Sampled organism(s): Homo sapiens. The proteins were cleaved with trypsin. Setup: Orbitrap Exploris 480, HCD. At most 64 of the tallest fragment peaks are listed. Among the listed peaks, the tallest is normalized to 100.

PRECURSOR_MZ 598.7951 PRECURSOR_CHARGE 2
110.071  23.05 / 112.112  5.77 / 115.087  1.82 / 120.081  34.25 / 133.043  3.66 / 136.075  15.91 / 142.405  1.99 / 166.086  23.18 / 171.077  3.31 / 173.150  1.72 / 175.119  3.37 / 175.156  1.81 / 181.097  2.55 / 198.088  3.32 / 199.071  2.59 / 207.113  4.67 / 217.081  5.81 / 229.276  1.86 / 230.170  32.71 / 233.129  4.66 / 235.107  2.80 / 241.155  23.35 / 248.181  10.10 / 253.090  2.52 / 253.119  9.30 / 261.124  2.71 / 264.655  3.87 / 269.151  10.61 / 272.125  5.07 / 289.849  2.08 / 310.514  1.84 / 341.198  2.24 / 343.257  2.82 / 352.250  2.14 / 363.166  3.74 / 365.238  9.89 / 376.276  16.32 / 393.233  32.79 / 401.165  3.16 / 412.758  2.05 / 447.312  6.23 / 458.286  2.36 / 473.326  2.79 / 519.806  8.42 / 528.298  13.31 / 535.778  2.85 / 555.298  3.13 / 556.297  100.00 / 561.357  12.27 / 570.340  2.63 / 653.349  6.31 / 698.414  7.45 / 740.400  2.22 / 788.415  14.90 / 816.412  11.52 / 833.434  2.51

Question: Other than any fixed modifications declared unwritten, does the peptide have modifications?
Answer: Yes, it has a TMT 6/10/11-plex tag on the N-terminus.

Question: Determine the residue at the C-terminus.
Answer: Phenylalanine, i.e. F.

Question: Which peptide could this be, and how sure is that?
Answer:
  [+229.1629]-YYPYQSF: 98%

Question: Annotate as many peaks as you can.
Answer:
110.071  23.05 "none" / 112.112  5.77 "none" / 115.087  1.82 "none" / 120.081  34.25 "immonium F" / 133.043  3.66 "none" / 136.075  15.91 "immonium Y" / 142.405  1.99 "none" / 166.086  23.18 "y1" / 171.077  3.31 "none" / 173.150  1.72 "none" / 175.119  3.37 "none" / 175.156  1.81 "none" / 181.097  2.55 "none" / 198.088  3.32 "none" / 199.071  2.59 "none" / 207.113  4.67 "none" / 217.081  5.81 "none" / 229.276  1.86 "none" / 230.170  32.71 "whole tag" / 233.129  4.66 "int YP-CO" / 235.107  2.80 "y2-H2O" / 241.155  23.35 "none" / 248.181  10.10 "none" / 253.090  2.52 "none" / 253.119  9.30 "y2" / 261.124  2.71 "int YP" / 264.655  3.87 "none" / 269.151  10.61 "none" / 272.125  5.07 "none" / 289.849  2.08 "none" / 310.514  1.84 "none" / 341.198  2.24 "none" / 343.257  2.82 "none" / 352.250  2.14 "none" / 363.166  3.74 "y3-H2O" / 365.238  9.89 "a1" / 376.276  16.32 "none" / 393.233  32.79 "b1" / 401.165  3.16 "none" / 412.758  2.05 "none" / 447.312  6.23 "none" / 458.286  2.36 "none" / 473.326  2.79 "none" / 519.806  8.42 "none" / 528.298  13.31 "a2" / 535.778  2.85 "none" / 555.298  3.13 "none" / 556.297  100.00 "b2" / 561.357  12.27 "none" / 570.340  2.63 "none" / 653.349  6.31 "b3" / 698.414  7.45 "none" / 740.400  2.22 "none" / 788.415  14.90 "a4" / 816.412  11.52 "b4" / 833.434  2.51 "none"

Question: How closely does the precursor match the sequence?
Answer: m/z (calc) = 598.7949; error = +0.3 ppm.

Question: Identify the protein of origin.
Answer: Galectin-3-binding protein (LGALS3BP, Q08380), residues 455 to 461.

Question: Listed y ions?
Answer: y1 and y2.

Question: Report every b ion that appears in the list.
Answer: b1, b2, b3 and b4.